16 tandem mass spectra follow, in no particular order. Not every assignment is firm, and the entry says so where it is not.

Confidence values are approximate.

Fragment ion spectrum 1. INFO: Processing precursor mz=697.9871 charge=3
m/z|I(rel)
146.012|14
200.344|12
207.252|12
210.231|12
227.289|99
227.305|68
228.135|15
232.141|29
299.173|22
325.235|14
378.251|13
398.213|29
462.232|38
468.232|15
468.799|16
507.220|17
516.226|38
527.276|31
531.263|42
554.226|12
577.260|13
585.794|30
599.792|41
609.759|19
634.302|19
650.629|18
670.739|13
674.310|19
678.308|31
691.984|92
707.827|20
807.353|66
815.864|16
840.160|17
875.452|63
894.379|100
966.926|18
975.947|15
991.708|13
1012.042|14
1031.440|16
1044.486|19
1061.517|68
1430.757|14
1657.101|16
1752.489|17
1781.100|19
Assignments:
894.379 → y8
691.984 → parent-H2O(3+)
1061.517 → b11
807.353 → y7
875.452 → b9
531.263 → b11(2+)
599.792 → b12(2+)
516.226 → y9(2+)
462.232 → y4
678.308 → y6
232.141 → y2
707.827 → b14(2+)
1044.486 → b11-NH3
634.302 → b13-H2O(2+)
674.310 → y19(3+)
966.926 → y18-NH3(2+)
650.629 → y18(3+)
507.220 → y9-H2O(2+)
1031.440 → y9
815.864 → b16(2+)
577.260 → y5
Peptide candidates:
- AAGAHRPVDADHSETDTEGR - 90%
Elemental formula: C83H130N30O34
Observed mass: 2090.939 Da

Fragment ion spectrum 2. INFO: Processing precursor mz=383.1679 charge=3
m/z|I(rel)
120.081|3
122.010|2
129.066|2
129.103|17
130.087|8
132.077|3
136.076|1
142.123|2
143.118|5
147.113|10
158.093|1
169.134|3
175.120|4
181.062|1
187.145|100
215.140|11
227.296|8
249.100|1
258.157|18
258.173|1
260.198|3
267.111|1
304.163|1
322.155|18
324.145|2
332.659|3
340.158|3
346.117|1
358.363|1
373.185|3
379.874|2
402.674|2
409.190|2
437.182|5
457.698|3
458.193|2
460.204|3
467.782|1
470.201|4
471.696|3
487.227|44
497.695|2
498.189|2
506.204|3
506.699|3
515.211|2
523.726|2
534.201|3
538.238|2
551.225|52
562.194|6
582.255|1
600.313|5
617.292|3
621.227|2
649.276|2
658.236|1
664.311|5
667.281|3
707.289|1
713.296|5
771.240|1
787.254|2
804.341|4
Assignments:
129.103 → y1-H2O
147.113 → y1
130.087 → y1-NH3
804.341 → y6
457.698 → y7-H2O(2+)
667.281 → y5
260.198 → y2
515.211 → y8-NH3(2+)
402.674 → y6(2+)
538.238 → y4
523.726 → y8(2+)
458.193 → y7-NH3(2+)
649.276 → y5-H2O
Peptide candidates:
- TNQHEEC[Methylthio]IK - 90%
Elemental formula: C45H74N14O17S2
Observed mass: 1146.482 Da

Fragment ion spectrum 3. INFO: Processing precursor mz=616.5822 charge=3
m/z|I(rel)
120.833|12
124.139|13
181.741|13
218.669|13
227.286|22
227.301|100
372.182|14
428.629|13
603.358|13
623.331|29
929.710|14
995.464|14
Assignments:
623.331 → y5
995.464 → y9
Peptide candidates:
- DSNC[Methylthio]WNSPSGMGFMIR - 60%
- anything else - 40%
Observed mass: 1846.725 Da

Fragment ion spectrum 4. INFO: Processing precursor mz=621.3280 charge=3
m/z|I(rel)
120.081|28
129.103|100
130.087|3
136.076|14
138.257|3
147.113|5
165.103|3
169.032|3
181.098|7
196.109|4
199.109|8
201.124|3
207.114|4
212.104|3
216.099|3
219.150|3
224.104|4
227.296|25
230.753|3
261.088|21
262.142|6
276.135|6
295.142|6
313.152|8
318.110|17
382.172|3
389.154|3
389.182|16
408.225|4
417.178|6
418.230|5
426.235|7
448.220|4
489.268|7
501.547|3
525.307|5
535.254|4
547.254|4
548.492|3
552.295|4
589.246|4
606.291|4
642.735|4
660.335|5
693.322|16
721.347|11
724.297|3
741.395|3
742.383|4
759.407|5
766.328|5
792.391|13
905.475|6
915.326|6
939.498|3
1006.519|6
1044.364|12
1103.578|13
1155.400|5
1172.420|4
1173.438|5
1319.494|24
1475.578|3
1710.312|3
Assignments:
129.103 → y1-H2O
120.081 → immonium F
693.322 → y6
792.391 → y7
1103.578 → y10
313.152 → PNT internal
426.235 → PNTL internal
295.142 → PNT-H2O internal
262.142 → y2
1006.519 → y9
905.475 → y8
525.307 → PNTLV internal
660.335 → b6
147.113 → y1
759.407 → b7
742.383 → b7-NH3
535.254 → y4
547.254 → b5
606.291 → y5
552.295 → y10(2+)
207.114 → a2
448.220 → y3
216.099 → y3-NH3(2+)
939.498 → b9-H2O
130.087 → y1-NH3
741.395 → b7-H2O
Peptide candidates:
- FSPNTLVPTIVSASWDK - 99%
Elemental formula: C86H132N20O26
Observed mass: 1860.962 Da

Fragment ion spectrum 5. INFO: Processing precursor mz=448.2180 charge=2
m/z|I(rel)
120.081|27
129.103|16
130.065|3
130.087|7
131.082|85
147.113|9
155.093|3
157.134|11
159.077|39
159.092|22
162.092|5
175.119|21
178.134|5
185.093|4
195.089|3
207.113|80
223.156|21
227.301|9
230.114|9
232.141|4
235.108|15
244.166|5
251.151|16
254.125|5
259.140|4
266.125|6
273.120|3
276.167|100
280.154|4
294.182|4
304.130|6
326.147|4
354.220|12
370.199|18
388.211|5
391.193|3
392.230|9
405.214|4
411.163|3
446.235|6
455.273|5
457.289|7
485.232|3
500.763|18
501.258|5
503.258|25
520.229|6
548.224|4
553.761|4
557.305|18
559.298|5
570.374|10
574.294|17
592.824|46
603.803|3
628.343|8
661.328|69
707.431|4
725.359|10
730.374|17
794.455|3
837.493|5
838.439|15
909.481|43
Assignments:
207.113 → a2
661.328 → y7
120.081 → immonium F
503.258 → y5
175.119 → y1
574.294 → y6
235.108 → b2
304.130 → b3-H2O
446.235 → y4
273.120 → y2-NH3
Peptide candidates:
- SFSAGGVDR - 99%
Elemental formula: C37H58N12O14
Observed mass: 894.421 Da

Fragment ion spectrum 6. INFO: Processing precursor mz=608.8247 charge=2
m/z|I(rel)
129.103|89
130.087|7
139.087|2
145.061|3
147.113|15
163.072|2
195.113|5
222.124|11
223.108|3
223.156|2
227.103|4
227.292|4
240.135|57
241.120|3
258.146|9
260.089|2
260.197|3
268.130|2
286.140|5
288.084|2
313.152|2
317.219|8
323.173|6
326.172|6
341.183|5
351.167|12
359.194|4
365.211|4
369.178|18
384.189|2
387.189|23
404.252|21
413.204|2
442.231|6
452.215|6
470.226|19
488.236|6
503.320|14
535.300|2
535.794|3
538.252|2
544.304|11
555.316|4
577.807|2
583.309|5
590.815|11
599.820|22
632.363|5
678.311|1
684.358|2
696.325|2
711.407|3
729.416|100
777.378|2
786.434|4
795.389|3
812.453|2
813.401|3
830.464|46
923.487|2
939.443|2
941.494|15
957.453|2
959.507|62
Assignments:
729.416 → y7
129.103 → y1-H2O
959.507 → y9
240.135 → b2-H2O
830.464 → y8
387.189 → b3
599.820 → parent-H2O(2+)
404.252 → y4
470.226 → b4-H2O
369.178 → b3-H2O
941.494 → y9-H2O
147.113 → y1
503.320 → y5
544.304 → y10(2+)
258.146 → b2
317.219 → y3
130.087 → y1-NH3
488.236 → b4
326.172 → PEV internal
583.309 → PEVSGL internal
632.363 → y6
365.211 → y7(2+)
227.103 → PE internal
359.194 → a3
535.794 → y10-NH3(2+)
241.120 → b2-NH3
711.407 → y7-H2O
795.389 → b7-H2O
145.061 → SG internal
813.401 → b7
260.197 → y2
696.325 → b6-H2O
812.453 → y8-H2O
413.204 → PEVS internal
535.300 → y10-H2O(2+)
957.453 → b9
939.443 → b9-H2O
Peptide candidates:
- EKETPEVSGLK - 99%
Elemental formula: C52H89N13O20
Observed mass: 1215.635 Da

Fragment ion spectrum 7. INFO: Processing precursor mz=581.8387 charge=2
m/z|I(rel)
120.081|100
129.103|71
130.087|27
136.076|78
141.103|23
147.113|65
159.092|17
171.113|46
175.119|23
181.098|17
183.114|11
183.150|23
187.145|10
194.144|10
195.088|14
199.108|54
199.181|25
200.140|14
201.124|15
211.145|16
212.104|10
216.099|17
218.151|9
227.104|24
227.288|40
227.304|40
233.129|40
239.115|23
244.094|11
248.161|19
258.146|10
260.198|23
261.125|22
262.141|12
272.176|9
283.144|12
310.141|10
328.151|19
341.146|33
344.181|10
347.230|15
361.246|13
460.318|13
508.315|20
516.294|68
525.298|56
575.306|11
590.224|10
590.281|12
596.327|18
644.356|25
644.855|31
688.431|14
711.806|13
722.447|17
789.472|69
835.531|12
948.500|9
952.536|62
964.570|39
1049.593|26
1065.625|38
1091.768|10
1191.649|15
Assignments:
136.076 → immonium Y
129.103 → y1-H2O
789.472 → y7
516.294 → y9-H2O(2+)
147.113 → y1
952.536 → y8
525.298 → y9(2+)
130.087 → y1-NH3
1049.593 → y9
260.198 → y2
183.150 → a2
211.145 → b2
347.230 → y3
688.431 → y6
460.318 → y4
590.281 → b5
Peptide candidates:
- IPYTDILSLK - 99%
Elemental formula: C55H91N11O16
Observed mass: 1161.663 Da

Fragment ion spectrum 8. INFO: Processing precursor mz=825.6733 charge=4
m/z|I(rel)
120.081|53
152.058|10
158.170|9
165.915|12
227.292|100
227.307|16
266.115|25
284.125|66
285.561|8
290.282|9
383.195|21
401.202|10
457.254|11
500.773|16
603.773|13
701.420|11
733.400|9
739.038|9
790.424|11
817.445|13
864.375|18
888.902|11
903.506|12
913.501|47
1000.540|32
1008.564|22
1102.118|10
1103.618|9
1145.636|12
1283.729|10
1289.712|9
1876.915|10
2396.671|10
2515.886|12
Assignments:
284.125 → b3-H2O
120.081 → immonium F
913.501 → y8
1000.540 → y9
1008.564 → y19(2+)
383.195 → b4-H2O
864.375 → b8
500.773 → y9(2+)
457.254 → y8(2+)
701.420 → y6
1283.729 → y12
401.202 → b4
Peptide candidates:
- [Acetyl]-ASTVDSNFFSSVPALHSNLGLLSPDQIELAK - 60%
- anything else - 40%
Observed mass: 3298.664 Da

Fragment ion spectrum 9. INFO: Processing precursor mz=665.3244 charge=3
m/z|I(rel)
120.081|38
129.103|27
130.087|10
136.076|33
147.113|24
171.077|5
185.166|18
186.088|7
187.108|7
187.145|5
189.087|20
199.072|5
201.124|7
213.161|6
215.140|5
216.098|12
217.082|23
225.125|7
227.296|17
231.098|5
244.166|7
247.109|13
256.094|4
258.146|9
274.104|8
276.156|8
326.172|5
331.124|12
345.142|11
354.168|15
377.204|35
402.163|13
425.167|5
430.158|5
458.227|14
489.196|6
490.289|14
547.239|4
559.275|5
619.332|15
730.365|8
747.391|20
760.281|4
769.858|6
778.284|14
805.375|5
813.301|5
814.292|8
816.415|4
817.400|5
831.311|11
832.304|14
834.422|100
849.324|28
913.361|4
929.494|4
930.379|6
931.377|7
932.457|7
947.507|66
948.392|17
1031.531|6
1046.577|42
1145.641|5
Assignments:
834.422 → y7
947.507 → y8
1046.577 → y9
377.204 → y3
849.324 → b9
129.103 → y1-H2O
147.113 → y1
217.082 → b2
189.087 → a2
747.391 → y6
185.166 → VI-CO internal
948.392 → b10
619.332 → y5
490.289 → y4
458.227 → ISQE internal
778.284 → b8
832.304 → b9-NH3
402.163 → b4
331.124 → b3
216.098 → SQ internal
831.311 → b9-H2O
345.142 → SQE internal
130.087 → y1-NH3
258.146 → y2-H2O
730.365 → y6-NH3
274.104 → SDA internal
276.156 → y2
931.377 → b10-H2O isotope
186.088 → NA internal
201.124 → IS internal
930.379 → b10-H2O
489.196 → b5
213.161 → VI internal
187.145 → IT-CO internal
817.400 → y7-NH3
215.140 → IT internal
1145.641 → y10
199.072 → b2-H2O
231.098 → TE internal
760.281 → b8-H2O
256.094 → SDA-H2O internal
816.415 → y7-H2O
929.494 → y8-H2O
Peptide candidates:
- SENASSSDAVVISQEITEK - 99%
Elemental formula: C81H136N22O36
Observed mass: 1992.951 Da

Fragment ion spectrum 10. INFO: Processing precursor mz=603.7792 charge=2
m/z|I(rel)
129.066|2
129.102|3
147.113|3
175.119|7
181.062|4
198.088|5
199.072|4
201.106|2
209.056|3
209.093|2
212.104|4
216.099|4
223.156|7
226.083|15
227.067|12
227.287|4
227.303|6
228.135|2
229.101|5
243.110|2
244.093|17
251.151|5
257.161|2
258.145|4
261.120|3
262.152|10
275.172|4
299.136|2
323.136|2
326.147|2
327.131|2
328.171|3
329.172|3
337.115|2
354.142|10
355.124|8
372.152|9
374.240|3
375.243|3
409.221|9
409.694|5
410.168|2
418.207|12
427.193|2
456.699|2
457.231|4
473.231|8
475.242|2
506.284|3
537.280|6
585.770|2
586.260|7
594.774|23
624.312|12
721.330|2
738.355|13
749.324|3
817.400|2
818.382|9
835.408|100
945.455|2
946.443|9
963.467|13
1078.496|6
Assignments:
835.408 → y7
594.774 → parent-H2O(2+)
244.093 → b2
226.083 → b2-H2O
738.355 → y6
963.467 → y8
624.312 → y5
227.067 → b2-NH3
418.207 → y7(2+)
354.142 → b3-H2O
262.152 → y2
818.382 → y7-NH3
409.221 → y3
372.152 → b3
946.443 → y8-NH3
473.231 → y8-H2O(2+)
355.124 → b3-NH3
175.119 → y1
1078.496 → y9
537.280 → y4
409.694 → y7-NH3(2+)
216.099 → a2
212.104 → PN internal
721.330 → y6-NH3
817.400 → y7-H2O
427.193 → QPNS internal
299.136 → PNS internal
945.455 → y8-H2O
Peptide candidates:
- QDQPNSQFSR - 99%
Elemental formula: C49H75N17O19
Observed mass: 1205.544 Da

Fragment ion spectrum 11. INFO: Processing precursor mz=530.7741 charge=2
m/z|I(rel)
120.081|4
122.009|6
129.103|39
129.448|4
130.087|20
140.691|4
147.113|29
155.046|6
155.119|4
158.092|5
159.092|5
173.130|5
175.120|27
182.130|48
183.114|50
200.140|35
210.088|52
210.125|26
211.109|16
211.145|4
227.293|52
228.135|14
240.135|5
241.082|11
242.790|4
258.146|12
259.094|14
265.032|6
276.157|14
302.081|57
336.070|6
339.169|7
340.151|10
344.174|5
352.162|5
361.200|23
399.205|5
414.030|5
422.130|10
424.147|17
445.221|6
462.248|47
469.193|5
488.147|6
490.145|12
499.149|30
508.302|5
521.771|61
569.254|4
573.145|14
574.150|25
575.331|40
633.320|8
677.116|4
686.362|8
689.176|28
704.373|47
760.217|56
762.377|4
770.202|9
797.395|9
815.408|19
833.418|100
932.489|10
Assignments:
833.418 → y6
521.771 → parent-H2O(2+)
462.248 → y3
704.373 → y5
575.331 → y4
200.140 → a2
175.120 → y1
210.125 → b2-H2O
361.200 → y2
815.408 → y6-H2O
211.109 → b2-NH3
259.094 → EE internal
228.135 → b2
241.082 → EE-H2O internal
340.151 → b3-NH3
932.489 → y7
686.362 → y5-H2O
339.169 → b3-H2O
445.221 → y3-NH3
344.174 → y2-NH3
469.193 → b4-NH3
158.092 → y1-NH3
159.092 → immonium W
Peptide candidates:
- QVEELTWR - 99%
Elemental formula: C47H73N13O15
Observed mass: 1059.534 Da

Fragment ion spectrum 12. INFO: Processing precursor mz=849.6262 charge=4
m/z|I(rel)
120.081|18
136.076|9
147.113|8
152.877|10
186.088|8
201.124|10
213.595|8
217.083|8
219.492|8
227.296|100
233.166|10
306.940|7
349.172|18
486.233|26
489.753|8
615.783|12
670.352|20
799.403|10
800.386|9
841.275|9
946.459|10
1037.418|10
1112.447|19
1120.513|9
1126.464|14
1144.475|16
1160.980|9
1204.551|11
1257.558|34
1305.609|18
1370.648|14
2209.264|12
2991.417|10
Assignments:
1257.558 → b12
486.233 → y4
670.352 → y6
120.081 → immonium F
349.172 → y3
1305.609 → y11
1144.475 → b11
1126.464 → b11-H2O
1370.648 → b13
1204.551 → y10
233.166 → a2
946.459 → y8
799.403 → y7
201.124 → SI internal
186.088 → NA internal
217.083 → TD internal
147.113 → y1
Peptide candidates:
- FLMDHPGGSDSILINAGTDC[Methylthio]TEEFEAIHSDK - 90%
Elemental formula: C144H219N37O52S3
Observed mass: 3394.476 Da

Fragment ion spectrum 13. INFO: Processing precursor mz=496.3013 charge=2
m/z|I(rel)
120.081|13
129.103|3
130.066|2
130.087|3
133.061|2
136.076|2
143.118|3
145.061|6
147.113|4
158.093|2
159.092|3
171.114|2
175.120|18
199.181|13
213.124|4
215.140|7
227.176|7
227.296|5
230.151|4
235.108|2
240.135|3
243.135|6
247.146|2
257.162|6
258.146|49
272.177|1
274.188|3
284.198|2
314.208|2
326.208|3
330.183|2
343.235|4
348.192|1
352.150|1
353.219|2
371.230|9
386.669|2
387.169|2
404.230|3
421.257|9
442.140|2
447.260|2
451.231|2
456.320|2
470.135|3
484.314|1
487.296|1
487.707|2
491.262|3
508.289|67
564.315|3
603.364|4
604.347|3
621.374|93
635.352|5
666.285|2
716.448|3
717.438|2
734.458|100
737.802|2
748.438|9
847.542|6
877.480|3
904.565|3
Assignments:
734.458 → y6
621.374 → y5
508.289 → y4
258.146 → b3
175.120 → y1
199.181 → IL-CO internal
120.081 → immonium F
371.230 → b4
421.257 → y3
227.176 → IL internal
145.061 → b2
257.162 → y2-NH3
847.542 → y7
230.151 → a3
343.235 → a4
603.364 → y5-H2O
404.230 → y3-NH3
274.188 → y2
904.565 → y8
491.262 → y4-NH3
143.118 → GI-CO internal
604.347 → y5-NH3
716.448 → y6-H2O
240.135 → b3-H2O
235.108 → SF internal
717.438 → y6-NH3
353.219 → b4-H2O
158.093 → y1-NH3
330.183 → LSF-H2O internal
456.320 → a5
447.260 → LSFV internal
284.198 → GIL internal
171.114 → GI internal
247.146 → FV internal
314.208 → LLS internal
348.192 → LSF internal
484.314 → b5
487.296 → parent-H2O(2+)
Peptide candidates:
- SGILLSFVR - 99%
Elemental formula: C46H78N12O12
Observed mass: 990.588 Da

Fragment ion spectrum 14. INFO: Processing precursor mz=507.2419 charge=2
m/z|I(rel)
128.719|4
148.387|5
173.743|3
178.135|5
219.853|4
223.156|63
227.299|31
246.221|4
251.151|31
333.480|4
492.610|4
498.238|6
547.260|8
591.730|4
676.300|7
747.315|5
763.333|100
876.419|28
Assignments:
763.333 → y7
223.156 → a2
251.151 → b2
876.419 → y8
547.260 → y5
676.300 → y6
498.238 → parent-H2O(2+)
Peptide candidates:
- HISEGSNNR - 99%
Elemental formula: C39H64N16O16
Observed mass: 1012.469 Da

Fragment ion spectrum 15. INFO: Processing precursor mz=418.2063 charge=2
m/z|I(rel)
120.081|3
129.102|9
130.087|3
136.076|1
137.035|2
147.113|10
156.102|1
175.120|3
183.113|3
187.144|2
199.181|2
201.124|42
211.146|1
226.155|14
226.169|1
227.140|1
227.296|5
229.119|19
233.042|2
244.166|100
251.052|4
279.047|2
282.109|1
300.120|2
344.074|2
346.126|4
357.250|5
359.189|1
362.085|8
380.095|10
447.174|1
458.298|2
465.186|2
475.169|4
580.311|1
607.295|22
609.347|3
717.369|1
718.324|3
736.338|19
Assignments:
244.166 → y2
201.124 → a2
607.295 → y5
736.338 → y6
229.119 → b2
226.155 → y2-H2O
380.095 → EC[Methylthio]T internal
147.113 → y1
129.102 → y1-H2O
362.085 → EC[Methylthio]T-H2O internal
357.250 → y3
251.052 → C[Methylthio]T internal
130.087 → y1-NH3
718.324 → y6-H2O
279.047 → EC[Methylthio] internal
233.042 → C[Methylthio]T-H2O internal
458.298 → y4
227.140 → y2-NH3
211.146 → IP internal
Peptide candidates:
- VEC[Methylthio]TIPK - 99%
Elemental formula: C35H62N8O11S2
Observed mass: 834.398 Da

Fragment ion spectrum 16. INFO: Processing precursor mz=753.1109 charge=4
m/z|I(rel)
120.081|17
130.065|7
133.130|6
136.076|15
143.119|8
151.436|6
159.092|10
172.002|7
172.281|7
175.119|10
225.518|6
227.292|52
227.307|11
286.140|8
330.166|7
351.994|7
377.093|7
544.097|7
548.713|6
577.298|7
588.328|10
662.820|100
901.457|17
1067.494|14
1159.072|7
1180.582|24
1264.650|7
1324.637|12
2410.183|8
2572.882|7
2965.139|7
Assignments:
662.820 → y11(2+)
1180.582 → b10
120.081 → immonium F
901.457 → y7
136.076 → immonium Y
1067.494 → b9
1324.637 → y11
159.092 → immonium W
175.119 → y1
588.328 → y4
286.140 → b3
143.119 → a2
Peptide candidates:
- GLDFPHVDWIVQYDPPDNPTDYIHR - 90%
Elemental formula: C139H193N35O41
Observed mass: 3008.414 Da

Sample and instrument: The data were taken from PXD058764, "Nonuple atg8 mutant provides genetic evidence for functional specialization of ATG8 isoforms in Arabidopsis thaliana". Sample organism: Arabidopsis thaliana. Sample conditions: strain: Col-0; material: seedlings, 7-day-old; extract: streptavidin pull-down of biotinylated proteins, on-bead trypsin digest. The protease used was trypsin. Fragment spectra were generated by HCD and measured on Orbitrap Exploris 480.